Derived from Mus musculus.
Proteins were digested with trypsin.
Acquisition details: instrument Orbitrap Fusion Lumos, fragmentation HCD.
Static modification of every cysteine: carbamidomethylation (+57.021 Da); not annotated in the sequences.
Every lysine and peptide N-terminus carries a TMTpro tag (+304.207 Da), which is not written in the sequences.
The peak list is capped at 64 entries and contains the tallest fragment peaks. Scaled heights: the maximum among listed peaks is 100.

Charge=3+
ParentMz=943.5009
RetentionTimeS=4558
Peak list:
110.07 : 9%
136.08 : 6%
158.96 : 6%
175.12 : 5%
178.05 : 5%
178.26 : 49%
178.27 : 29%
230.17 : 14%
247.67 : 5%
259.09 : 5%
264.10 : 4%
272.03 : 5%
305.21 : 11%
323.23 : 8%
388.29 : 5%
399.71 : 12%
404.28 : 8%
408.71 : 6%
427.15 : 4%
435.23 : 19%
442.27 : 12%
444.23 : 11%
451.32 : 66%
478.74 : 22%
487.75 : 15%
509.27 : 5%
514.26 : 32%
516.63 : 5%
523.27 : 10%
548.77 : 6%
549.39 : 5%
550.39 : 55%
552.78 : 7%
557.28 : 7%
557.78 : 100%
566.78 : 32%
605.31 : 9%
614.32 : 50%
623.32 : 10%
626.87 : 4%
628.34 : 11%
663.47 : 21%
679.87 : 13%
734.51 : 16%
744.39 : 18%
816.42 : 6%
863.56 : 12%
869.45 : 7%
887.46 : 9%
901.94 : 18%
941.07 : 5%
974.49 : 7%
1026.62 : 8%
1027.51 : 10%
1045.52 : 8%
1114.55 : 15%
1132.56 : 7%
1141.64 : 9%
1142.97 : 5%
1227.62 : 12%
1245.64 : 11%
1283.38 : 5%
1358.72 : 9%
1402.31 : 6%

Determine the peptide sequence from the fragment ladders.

Precursor: m/z 943.5009; charge: 3+; neutral mass: 2827.481 Da.

Stepping through the y ions from the C-terminus, beginning from water plus a proton (19.018):
y1 451.32: +432.30 = K(+304.21)
y2 550.39: +99.07 = V
y3 663.47: +113.08 = L/I
y4 734.51: +71.04 = A
y5 863.56: +129.05 = E
y6 1026.62: +163.06 = Y
y7 1141.64: +115.02 = D
From: last y ion; to: whole peptide (MH+); difference: 1686.85 = a stretch of undetermined residues

b fragments, read from the N-terminus, starting with one proton (1.007):
b1 442.27: +441.26 = H with the terminal +304.21
b 628.34: +186.07 = possibly W, or A + D, or E + G (order not shown)
b 816.42: +188.08 = possibly G + M, or S + T (order not shown)
b 887.46: +71.04 = A
b 974.49: +87.03 = S
b 1045.52: +71.03 = A
b 1132.56: +87.04 = S
b 1245.64: +113.08 = L/I
b 1358.72: +113.08 = L/I

Across the two ladders, b 1358.72 to the complement of y 1141.64: 329.14 = a stretch of undetermined residues

That gives H(186.07 Da)(188.08 Da)ASASLL(329.14 Da)DYEALVK; these steps do not settle the rest. I and L are not distinguished.

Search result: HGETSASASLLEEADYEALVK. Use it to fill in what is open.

186.07 Da is GE, whose residues add up to 186.064.
188.08 Da is TS, whose residues add up to 188.080.
329.14 Da is EEA, whose residues add up to 329.122.
Its calculated mass is 2827.474 Da, and the precursor gives 2827.481.

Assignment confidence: firm
Peak labels:
| m/z | ion |
|---|---|
| 110.07 | imm. H |
| 136.08 | imm. Y |
| 259.09 | internal-EE |
| 305.21 | cleaved tag |
| 399.71 | b5-H2O++ |
| 408.71 | b5++ |
| 435.23 | b6-H2O++ |
| 442.27 | b1+ |
| 444.23 | b6++ |
| 451.32 | y1+ |
| 478.74 | b7-H2O++ |
| 487.75 | b7++ |
| 514.26 | b8-H2O++ |
| 523.27 | b8++ |
| 550.39 | y2+ |
| 557.78 | b9-H2O++ |
| 566.78 | b9++ |
| 614.32 | b10-H2O++ |
| 623.32 | b10++ |
| 628.34 | b3+ |
| 663.47 | y3+ |
| 679.87 | b11++ |
| 734.51 | y4+ |
| 744.39 | b12++ |
| 816.42 | b5+ |
| 863.56 | y5+ |
| 869.45 | b6-H2O+ |
| 887.46 | b6+ |
| 901.94 | b15++ |
| 974.49 | b7+ |
| 1026.62 | y6+ |
| 1027.51 | b8-H2O+ |
| 1045.52 | b8+ |
| 1114.55 | b9-H2O+ |
| 1132.56 | b9+ |
| 1141.64 | y7+ |
| 1227.62 | b10-H2O+ |
| 1245.64 | b10+ |
| 1358.72 | b11+ |